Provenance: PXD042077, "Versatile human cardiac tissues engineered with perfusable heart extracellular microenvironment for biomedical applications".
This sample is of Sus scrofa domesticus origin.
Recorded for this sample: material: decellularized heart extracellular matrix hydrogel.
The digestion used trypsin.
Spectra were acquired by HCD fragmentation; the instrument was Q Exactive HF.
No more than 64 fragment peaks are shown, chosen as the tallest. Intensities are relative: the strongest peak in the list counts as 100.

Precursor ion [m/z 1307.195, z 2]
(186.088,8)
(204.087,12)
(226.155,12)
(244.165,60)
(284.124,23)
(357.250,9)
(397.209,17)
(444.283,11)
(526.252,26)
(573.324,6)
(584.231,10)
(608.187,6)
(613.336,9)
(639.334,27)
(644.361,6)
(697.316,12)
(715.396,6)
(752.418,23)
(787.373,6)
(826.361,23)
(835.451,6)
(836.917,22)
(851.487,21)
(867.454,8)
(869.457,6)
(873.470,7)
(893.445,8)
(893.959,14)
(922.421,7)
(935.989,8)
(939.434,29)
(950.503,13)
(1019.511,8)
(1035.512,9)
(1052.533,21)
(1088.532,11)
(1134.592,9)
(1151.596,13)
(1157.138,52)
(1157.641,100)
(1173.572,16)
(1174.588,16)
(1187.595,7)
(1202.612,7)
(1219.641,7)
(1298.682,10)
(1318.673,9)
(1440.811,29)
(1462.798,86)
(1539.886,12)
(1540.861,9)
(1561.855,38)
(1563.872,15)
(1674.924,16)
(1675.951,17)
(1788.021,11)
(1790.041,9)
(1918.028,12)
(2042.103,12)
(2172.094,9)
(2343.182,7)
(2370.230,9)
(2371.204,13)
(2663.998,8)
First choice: unassigned
Neutral mass: 2612.375 Da